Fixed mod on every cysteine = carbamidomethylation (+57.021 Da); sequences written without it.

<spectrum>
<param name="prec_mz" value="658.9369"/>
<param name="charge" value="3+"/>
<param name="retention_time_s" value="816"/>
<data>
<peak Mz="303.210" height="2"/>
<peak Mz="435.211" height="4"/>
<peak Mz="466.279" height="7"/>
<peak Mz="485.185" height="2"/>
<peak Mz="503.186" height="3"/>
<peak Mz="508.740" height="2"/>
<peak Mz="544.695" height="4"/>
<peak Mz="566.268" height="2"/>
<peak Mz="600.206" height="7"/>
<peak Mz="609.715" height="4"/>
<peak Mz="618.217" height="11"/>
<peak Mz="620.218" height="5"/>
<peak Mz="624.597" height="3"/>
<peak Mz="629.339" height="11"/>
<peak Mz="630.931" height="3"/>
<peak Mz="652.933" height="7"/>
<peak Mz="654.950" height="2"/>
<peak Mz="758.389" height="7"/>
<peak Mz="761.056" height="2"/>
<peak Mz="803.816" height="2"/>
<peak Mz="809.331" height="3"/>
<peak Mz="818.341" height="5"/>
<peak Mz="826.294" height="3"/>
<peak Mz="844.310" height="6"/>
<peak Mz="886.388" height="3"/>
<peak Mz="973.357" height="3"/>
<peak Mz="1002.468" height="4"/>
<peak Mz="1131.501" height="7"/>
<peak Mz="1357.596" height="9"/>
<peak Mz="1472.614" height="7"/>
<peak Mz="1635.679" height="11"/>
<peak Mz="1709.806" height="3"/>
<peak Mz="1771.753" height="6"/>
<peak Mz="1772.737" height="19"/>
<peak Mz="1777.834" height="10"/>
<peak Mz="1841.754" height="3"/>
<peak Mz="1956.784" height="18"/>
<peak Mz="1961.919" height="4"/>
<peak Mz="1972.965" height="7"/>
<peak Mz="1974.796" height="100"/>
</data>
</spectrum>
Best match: SN[Deamidated]HYDPEEDEEYYRK
Chance of being right: 0.95
Mods: deamidation on N2 | Monoisotopic mass: 1973.7915 Da | Error: -1.3 ppm | Intensity explained: 75% | Bond coverage: 11 of 14 | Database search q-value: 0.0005 | Source protein: Tight junction protein 1 (Tjp1, P39447) | Residues: 1342-1356 | Order not shown by the fragments: S1-N2, P6-E7, R14-K15
Interpreted peaks:
303.210  y2
435.211  y6-18^2
466.279  y3
485.185  b4-18
503.186  b4
544.695  b9^2
600.206  b5-18
618.217  b5
629.339  y4
652.933  prec-18^3
758.389  y5
809.331  y12-18^2
818.341  y12^2
826.294  b7-18
844.310  b7
973.357  b8
1002.468  y7
1131.501  y8
1357.596  y10
1472.614  y11
1635.679  y12
1772.737  y13
1974.796  prec

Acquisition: The analysed material came from Mus musculus. Experimental condition: material: bone marrow myeloma cells; treatment: immunoprecipitation with anti-YBX1 antibody; extract: YBX1 immunoprecipitate, in-gel trypsin digest. Digestion protease: trypsin. Fragmentation was carried out by CID, with Q Exactive HF as the instrument.